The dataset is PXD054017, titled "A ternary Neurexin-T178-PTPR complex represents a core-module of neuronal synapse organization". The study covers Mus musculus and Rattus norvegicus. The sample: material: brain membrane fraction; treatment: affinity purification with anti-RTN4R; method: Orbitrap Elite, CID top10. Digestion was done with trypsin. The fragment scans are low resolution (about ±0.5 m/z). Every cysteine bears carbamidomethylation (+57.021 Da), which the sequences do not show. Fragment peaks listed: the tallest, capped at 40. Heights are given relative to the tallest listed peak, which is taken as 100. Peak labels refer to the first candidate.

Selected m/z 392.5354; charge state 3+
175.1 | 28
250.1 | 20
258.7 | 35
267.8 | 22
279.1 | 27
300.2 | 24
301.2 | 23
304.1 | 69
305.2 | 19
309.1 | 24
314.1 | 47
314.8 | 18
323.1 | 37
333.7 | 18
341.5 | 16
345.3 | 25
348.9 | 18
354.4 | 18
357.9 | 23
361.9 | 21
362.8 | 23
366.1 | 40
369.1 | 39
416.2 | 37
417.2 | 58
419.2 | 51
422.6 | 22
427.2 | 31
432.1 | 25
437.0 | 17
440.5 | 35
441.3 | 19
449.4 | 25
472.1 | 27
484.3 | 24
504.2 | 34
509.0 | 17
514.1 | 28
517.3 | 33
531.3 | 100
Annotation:
- y1, 175.1
- b2, 279.1
- y2, 304.1
- b5^2, 323.1
- b3, 416.2
- y3, 417.2
- b7^2, 437.0
- y7^2, 449.4
- y4, 531.3
Best hit: [Formyl]-LHHTQNLER
Confidence in the match: 85%
Elemental formula: C49H78N18O16 | Mass error: +0.0 ppm | Explained intensity: 33% | Neutral mass: 1174.584 Da | Residues the ladder does not order: L1-H2, T4-Q5